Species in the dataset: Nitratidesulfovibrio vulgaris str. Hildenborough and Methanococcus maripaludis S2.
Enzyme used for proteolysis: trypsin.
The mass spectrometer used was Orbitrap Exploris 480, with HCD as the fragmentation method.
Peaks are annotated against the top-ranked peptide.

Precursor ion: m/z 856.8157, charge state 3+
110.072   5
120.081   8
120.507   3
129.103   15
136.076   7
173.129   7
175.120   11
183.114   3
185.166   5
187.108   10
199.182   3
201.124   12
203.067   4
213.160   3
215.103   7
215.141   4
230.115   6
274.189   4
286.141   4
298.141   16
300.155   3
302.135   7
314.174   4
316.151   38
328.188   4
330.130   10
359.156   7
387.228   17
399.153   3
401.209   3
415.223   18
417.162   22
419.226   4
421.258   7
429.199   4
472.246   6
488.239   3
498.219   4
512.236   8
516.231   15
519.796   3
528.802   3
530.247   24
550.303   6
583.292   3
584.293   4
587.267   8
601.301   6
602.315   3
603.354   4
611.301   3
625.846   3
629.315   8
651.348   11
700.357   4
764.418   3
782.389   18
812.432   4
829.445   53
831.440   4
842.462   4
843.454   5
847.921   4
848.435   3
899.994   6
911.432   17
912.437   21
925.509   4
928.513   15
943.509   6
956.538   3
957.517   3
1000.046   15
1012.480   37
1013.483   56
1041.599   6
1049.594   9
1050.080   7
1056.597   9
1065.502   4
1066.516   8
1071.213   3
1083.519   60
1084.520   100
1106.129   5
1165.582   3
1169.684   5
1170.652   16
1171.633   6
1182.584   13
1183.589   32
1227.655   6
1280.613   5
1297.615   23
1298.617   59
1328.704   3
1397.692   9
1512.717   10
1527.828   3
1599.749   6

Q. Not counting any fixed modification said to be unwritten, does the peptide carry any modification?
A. No, none to report.

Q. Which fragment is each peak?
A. y1-H2O+ (129.103), a2+ (185.166), b2+ (213.160), y4-H2O+ (401.209), y8++ (415.223), y4+ (419.226), b10-H2O++ (519.796), b10++ (528.802), y6+ (603.354), b15++ (764.418), y8+ (829.445), b8+ (842.462), b9-H2O+ (925.509), y9+ (928.513), b9+ (943.509), y10+ (1041.599), b10+ (1056.597), b11+ (1169.684), y11+ (1170.652), y12+ (1227.655), y13+ (1328.704), b15+ (1527.828)

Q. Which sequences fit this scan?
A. VLKDGTDITLIATGELVPEALNASK
Chance of being right: 0.99
Likely co-fragmented peptide: ISDVDVATEMTEFVR [z=2] - y1+ (175.120), b2+ (201.124), y2+ (274.189), b3+ (316.151), y3+ (421.258), b5+ (530.247), y4+ (550.303), b6+ (629.315), y5+ (651.348), b7+ (700.357), y6+ (782.389), y7+ (911.432), y8+ (1012.480), y9+ (1083.519), y10+ (1182.584), y11+ (1297.615)